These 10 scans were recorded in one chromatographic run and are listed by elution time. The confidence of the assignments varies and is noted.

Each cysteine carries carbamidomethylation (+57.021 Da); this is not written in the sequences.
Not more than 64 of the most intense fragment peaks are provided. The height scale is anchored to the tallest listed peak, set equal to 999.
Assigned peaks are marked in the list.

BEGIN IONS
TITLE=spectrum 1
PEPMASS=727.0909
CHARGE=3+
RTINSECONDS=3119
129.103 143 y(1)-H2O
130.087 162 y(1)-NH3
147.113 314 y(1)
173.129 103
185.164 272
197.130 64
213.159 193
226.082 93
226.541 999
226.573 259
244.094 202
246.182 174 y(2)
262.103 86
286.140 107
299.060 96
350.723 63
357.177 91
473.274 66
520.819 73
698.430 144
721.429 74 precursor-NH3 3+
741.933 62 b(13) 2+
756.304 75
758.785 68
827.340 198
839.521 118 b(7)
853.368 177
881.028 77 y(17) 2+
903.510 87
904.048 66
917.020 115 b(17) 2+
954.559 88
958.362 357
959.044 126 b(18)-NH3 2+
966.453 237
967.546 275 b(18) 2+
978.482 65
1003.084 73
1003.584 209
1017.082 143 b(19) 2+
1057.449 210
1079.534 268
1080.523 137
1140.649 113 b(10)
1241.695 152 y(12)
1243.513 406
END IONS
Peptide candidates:
1. YVRPPIIVSDVSRPGPVTVK (0.45)
2. YVRPPILVSDVSRPGPVTVK (0.45)
Mass alone cannot separate the I and L versions.

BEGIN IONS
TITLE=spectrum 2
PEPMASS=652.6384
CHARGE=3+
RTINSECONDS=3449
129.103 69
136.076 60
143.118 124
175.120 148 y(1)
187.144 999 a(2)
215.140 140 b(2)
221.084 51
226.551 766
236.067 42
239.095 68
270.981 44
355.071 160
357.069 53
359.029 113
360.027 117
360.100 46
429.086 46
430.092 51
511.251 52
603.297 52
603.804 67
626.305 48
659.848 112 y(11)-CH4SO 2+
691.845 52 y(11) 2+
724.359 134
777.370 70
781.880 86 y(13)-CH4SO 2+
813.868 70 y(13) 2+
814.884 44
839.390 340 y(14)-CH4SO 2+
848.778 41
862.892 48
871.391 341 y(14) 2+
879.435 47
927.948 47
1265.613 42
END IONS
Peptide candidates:
1. TIDDEIEITEGM(ox)RFDR (0.90)
Precursor mass error: -0.4 ppm
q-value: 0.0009
Protein: Chaperonin GroL (FOMPIDRAFT_1025637, S8DXD9)

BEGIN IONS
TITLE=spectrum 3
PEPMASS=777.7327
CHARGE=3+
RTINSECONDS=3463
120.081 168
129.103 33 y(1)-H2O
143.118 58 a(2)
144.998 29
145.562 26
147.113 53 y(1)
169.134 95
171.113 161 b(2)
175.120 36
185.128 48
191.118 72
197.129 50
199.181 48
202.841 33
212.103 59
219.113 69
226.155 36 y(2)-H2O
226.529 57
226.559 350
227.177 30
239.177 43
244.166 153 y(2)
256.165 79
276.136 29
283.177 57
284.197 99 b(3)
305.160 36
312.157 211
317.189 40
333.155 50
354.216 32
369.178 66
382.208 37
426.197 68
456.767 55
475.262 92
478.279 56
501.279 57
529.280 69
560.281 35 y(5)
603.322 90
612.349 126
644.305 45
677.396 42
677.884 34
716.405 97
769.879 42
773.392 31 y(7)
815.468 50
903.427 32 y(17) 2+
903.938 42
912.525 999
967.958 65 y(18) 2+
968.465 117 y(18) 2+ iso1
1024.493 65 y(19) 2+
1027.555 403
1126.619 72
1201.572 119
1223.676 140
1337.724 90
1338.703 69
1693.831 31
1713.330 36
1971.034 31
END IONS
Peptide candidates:
1. VALIESSDRLGGTCVNVGCVPK (0.90)
Precursor mass error: +1.7 ppm
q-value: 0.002
Protein: Glutathione reductase (FOMPIDRAFT_1037476, S8E5B9)
Probable second peptide in the scan: FAGGPVDPVLQSAAAR, charge 2, m/z 778.42; its peaks: y(1) 175.120, b(2) 219.113, b(3) 276.136, b(4) 333.155, y(5) 475.262, b(6) 529.280, y(6) 603.322, b(7) 644.305, y(7) 716.405, y(8) 815.468, y(9) 912.525, y(10) 1027.555, y(11) 1126.619, y(12) 1223.676, y(14) 1337.724

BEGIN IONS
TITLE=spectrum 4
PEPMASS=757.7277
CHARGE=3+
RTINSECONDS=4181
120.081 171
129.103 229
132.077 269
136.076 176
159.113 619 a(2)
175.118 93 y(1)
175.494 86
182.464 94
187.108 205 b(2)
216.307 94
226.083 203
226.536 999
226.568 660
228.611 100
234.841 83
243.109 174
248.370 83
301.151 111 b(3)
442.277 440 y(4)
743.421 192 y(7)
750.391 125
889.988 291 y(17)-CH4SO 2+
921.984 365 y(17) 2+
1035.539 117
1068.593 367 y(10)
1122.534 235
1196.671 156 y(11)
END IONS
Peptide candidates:
1. SVNQPMM(ox)TGIKPIDAMVPIGR (0.45)
2. SVNQPM(ox)MTGIKPIDAMVPIGR (0.45)
These differ only in where the modification sits.

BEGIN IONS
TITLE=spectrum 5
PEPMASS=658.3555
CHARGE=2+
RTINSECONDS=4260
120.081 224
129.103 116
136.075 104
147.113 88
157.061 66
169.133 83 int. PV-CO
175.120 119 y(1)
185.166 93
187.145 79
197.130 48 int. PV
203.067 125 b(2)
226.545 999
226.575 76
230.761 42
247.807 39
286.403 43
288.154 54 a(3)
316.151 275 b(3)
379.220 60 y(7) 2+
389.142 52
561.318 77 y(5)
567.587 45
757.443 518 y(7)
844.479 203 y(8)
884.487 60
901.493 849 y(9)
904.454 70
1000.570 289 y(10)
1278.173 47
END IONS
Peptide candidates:
1. SDIVGSPVAAMLR (0.99)
Precursor mass error: -0.1 ppm
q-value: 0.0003

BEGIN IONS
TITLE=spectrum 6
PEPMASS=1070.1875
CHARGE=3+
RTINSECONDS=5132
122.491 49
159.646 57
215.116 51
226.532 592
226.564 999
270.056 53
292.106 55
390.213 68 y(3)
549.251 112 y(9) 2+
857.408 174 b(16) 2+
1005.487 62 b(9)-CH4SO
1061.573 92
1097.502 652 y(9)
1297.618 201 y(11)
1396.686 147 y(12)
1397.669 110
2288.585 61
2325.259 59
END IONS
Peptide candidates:
1. M(ox)KETAESYLGTTVTNAVVTVPAYFNDSQR (0.60)

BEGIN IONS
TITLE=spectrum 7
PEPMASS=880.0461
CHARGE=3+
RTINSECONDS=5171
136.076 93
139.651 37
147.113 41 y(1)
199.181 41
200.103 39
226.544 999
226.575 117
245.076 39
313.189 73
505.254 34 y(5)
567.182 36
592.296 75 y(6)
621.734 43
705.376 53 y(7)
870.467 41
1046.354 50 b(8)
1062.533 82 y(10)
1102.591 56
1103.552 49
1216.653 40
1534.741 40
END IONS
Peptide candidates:
1. FCFEGM(ox)EESGSEGLDELISSEAAK (0.90)
Precursor mass error: +2.5 ppm
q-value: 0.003

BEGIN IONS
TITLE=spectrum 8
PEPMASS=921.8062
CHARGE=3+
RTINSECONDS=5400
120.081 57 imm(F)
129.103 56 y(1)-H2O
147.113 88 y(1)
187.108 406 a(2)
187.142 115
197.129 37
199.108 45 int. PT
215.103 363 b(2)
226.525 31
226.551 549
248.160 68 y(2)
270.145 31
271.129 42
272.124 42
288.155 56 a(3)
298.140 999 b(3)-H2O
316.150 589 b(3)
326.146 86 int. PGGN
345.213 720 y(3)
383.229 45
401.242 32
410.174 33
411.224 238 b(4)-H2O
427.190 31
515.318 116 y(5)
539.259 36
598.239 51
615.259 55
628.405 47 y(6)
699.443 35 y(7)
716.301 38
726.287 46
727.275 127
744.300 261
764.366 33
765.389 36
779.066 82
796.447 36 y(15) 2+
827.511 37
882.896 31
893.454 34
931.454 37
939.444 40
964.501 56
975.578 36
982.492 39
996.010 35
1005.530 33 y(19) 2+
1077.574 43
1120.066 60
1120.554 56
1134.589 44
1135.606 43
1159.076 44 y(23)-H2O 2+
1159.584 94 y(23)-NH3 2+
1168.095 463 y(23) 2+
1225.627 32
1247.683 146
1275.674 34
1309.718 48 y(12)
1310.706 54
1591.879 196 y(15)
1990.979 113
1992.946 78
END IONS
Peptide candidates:
1. DVTIPGGNTGMEPGKTSFFQALGIPTK (0.99)
Precursor mass error: +0.7 ppm
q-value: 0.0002
Protein: 60S acidic ribosomal protein P0 (FOMPIDRAFT_1025519, S8DY94)

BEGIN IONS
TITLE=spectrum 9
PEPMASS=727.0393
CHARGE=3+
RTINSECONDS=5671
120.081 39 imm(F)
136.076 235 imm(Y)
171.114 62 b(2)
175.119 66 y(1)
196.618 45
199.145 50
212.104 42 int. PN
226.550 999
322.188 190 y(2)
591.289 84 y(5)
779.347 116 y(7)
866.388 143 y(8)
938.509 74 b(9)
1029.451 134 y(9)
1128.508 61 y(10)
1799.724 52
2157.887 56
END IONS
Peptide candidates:
1. VAIICPNIGIVYSGMGPDFR (0.90)
Precursor mass error: -0.2 ppm
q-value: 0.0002
Protein: Proteasome subunit alpha type (FOMPIDRAFT_1025584, S8F268)

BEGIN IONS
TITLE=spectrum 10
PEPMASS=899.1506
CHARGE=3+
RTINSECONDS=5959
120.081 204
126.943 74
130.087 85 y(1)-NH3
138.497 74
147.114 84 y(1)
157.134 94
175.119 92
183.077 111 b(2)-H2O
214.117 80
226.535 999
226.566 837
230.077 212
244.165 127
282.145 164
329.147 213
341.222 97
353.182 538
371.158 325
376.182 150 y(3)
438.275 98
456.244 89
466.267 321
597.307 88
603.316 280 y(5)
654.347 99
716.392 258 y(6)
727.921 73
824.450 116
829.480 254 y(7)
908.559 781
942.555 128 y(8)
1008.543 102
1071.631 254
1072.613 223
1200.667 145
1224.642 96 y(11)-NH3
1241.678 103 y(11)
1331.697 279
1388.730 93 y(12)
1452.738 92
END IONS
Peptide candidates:
1. (ac)-SAPTGDIGLIGLAVM(ox)GQNLILNINDK (0.90)
Precursor mass error: +1.4 ppm
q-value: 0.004
Protein: 6-phosphogluconate dehydrogenase, decarboxylating (FOMPIDRAFT_1021897, S8G1G7)

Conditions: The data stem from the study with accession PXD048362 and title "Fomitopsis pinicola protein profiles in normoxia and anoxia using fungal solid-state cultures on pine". The specimen is from Fomitopsis pinicola. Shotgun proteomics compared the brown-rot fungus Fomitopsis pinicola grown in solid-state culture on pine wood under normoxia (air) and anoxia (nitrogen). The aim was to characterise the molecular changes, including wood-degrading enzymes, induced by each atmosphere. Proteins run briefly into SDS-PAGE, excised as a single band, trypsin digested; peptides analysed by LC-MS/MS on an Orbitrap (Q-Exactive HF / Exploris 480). The proteins had been digested by trypsin. The peptides were measured on Orbitrap Exploris 480.